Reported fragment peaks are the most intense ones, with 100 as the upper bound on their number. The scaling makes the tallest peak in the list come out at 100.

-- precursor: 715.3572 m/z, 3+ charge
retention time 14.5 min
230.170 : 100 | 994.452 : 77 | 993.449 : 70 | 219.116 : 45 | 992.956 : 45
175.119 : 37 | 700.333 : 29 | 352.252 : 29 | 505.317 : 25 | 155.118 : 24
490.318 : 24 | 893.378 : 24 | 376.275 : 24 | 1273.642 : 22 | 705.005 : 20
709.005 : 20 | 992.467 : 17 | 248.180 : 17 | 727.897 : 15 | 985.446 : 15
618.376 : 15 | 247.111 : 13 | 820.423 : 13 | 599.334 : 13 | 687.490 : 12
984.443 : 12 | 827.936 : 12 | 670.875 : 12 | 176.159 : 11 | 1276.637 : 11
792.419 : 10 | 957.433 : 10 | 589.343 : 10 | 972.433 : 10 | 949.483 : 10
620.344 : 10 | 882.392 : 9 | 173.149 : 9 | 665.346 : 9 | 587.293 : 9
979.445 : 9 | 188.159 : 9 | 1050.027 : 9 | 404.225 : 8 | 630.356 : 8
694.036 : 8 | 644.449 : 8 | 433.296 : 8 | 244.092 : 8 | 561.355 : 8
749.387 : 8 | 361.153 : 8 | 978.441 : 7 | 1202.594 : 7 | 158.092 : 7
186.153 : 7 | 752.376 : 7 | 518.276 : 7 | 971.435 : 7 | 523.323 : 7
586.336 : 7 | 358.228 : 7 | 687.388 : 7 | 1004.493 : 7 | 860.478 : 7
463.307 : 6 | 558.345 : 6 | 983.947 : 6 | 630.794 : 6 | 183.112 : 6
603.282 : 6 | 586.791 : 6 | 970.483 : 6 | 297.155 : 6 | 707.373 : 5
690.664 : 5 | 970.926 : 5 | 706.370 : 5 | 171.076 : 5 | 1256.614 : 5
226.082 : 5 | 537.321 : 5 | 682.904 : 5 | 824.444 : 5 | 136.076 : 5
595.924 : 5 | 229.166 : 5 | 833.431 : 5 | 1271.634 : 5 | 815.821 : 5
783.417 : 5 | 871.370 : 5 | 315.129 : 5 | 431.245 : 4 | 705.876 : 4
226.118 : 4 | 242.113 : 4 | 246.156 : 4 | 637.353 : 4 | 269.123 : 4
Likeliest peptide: M[+15.9949]VNEAENYK[+229.1629]AEDEK[+229.1629] [99%]
Mods: oxidation on M1, a TMT 6/10/11-plex tag on K9 and a TMT 6/10/11-plex tag on K14
Monoisotopic mass: 2143.0509 Da
Intensity explained: 26%
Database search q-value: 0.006
Neutral mass: 2143.050 Da
Peak identities:
136.076: imm Y
183.112: b2-64
219.116: a2
230.170: cleaved tag
247.111: b2
297.155: b3-64
361.153: b3
376.275: y1
505.317: y2
589.343: y6^2
620.344: y3
670.875: y7^2
727.897: y8^2
749.387: y4
783.417: y9-18^2
792.419: y9^2
820.423: y5
827.936: y10^2
949.483: y12^2

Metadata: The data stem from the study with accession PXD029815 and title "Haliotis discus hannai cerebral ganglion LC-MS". The material is from Haliotis discus hannai. Experimental condition: run type: fraction series; material: cerebral ganglion; time of day: 00:00 (group D) and 12:00 (group L) mixed in TMT set. Proteins were proteolysed with trypsin. Acquired on LTQ FT with HCD.